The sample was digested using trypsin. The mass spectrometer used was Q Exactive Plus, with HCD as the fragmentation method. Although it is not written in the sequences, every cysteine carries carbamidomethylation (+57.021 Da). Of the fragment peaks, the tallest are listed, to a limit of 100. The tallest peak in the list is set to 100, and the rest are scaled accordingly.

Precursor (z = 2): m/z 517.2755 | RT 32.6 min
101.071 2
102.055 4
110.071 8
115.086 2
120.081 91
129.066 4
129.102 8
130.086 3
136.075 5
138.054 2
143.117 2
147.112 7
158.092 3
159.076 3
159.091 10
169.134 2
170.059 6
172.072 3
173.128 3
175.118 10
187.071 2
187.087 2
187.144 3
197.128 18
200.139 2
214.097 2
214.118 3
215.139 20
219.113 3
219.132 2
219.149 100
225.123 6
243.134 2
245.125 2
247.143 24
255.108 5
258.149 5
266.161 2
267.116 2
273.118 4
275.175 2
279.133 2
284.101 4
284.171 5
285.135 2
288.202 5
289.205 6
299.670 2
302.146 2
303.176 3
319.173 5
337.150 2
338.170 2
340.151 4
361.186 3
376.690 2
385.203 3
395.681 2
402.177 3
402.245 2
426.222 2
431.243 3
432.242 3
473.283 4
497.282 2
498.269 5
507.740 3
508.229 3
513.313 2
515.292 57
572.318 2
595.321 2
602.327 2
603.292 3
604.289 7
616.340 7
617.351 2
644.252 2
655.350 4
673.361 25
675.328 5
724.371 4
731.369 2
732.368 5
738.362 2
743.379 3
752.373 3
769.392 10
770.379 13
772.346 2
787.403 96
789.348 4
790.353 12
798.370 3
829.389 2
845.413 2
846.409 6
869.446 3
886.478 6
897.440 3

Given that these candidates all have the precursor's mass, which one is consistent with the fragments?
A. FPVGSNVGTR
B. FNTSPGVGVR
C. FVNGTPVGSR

Pick C, FVNGTPVGSR. Matched b and y ions stand at 3 for A, 2 for B and 10 for C.

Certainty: very strong
Interpreted peaks:
120.081 immonium F
158.092 y1-NH3
159.076 int(GT)
169.134 int(PV-CO)
172.072 int(NG)
175.118 y1
197.128 int(PV)
214.118 int(VN)
219.149 a2
245.125 y2-NH3
247.143 b2
255.108 int(NGT-H2O)
258.149 y5^2
273.118 int(NGT)
299.670 y6-H2O^2
302.146 y3-NH3
319.173 y3
361.186 b3
385.203 y8-H2O^2
497.282 y5-H2O
498.269 y5-NH3
515.292 y5
616.340 y6
655.350 y7-H2O
673.361 y7
769.392 y8-H2O
770.379 y8-NH3
787.403 y8
869.446 y9-NH3
886.478 y9
Probable second peptide in the scan: WNEEAVQR, charge 2, m/z 516.25; its peaks: y2 303.176, y3 402.245, y4 473.283, y5 602.327, y6 731.369, y7 845.413